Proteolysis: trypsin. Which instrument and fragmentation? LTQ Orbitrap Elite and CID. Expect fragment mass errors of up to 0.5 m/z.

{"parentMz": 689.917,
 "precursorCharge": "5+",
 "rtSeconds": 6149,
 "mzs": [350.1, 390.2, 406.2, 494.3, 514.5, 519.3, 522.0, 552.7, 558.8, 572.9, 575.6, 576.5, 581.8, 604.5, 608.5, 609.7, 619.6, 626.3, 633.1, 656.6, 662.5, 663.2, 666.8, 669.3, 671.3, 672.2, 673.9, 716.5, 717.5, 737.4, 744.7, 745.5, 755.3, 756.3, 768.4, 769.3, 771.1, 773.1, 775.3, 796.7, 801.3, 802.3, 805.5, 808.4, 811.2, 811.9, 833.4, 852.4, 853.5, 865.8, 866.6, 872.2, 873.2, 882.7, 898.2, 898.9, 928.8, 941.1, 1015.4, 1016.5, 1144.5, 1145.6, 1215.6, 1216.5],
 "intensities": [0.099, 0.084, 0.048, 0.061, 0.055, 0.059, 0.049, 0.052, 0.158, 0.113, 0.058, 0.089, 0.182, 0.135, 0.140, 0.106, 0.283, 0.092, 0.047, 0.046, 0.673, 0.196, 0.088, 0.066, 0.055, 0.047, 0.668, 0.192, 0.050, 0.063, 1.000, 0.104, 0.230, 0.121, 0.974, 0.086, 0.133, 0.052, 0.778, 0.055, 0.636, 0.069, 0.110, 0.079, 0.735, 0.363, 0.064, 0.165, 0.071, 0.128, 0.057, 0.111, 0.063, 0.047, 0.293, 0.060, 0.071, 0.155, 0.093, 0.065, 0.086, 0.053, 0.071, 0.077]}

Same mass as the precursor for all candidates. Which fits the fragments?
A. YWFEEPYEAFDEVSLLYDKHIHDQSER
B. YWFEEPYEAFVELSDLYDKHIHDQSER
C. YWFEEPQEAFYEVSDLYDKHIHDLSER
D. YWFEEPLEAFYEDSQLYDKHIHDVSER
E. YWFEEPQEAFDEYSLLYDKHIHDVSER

B, YWFEEPYEAFVELSDLYDKHIHDQSER. b and y ions matched to peaks: 20 for A, 25 for B, 11 for C, 9 for D and 8 for E.

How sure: 99%
Annotated peaks: b2 350.1 | y4 519.3 | b8 2+ 572.9 | y14 3+ 581.8 | b9 2+ or b4-H2O 608.5 | y15 3+ 619.6 | b4 626.3 | y16 3+ 662.5 | y18 3+ 744.7 | b5 755.3 | b5 isotope 756.3 | y19 3+ 768.4 | y12 2+ or y6 771.1 | y20 3+ 811.2 | b6 or b13 2+ 852.4 | y14 2+ 872.2 | y23 3+ 941.1 | b7 1015.4 | b7 isotope 1016.5 | b8 1144.5 | b8 isotope 1145.6 | b9 1215.6